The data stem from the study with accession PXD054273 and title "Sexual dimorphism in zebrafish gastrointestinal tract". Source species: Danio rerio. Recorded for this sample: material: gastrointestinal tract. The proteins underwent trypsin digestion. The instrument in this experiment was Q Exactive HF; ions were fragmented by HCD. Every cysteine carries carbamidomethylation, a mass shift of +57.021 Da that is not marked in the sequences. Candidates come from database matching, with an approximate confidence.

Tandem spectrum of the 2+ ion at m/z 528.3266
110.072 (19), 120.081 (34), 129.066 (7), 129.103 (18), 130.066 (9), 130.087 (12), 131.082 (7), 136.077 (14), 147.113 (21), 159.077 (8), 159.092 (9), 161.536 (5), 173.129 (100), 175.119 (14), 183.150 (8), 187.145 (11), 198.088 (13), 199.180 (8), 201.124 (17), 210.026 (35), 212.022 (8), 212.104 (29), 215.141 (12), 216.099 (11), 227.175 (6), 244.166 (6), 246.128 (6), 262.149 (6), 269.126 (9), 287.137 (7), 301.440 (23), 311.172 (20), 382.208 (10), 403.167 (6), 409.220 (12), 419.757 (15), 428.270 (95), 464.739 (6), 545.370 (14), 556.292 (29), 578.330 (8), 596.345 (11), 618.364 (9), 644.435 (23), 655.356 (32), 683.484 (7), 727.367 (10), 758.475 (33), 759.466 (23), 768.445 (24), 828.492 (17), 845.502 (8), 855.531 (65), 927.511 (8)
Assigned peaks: 129.10 [y1-H2O] | 130.09 [y1-NH3] | 147.11 [y1] | 173.13 [a2] | 187.15 [int TL-CO] | 199.18 [int LL-CO] | 201.12 [b2] | 212.10 [int PN] | 215.14 [int TL] | 227.18 [int LL] | 311.17 [int PNV] | 382.21 [int PNVA] | 419.76 [y8-NH3++] | 428.27 [y8++] | 545.37 [y5] | 596.35 [int PNVATL] | 644.44 [y6] | 758.48 [y7] | 855.53 [y8]
Suggested sequence: SLPNVATLLK
Match probability: 99%
Lower-ranked matches: -
Mods: none
Calculated mass: 1054.6386 Da
Precursor error: +0.0 ppm
Share of listed intensity explained: 53%
Bonds covered: 5 of 9
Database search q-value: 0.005
Residues whose order the peaks leave open: S1-L2, A6-L9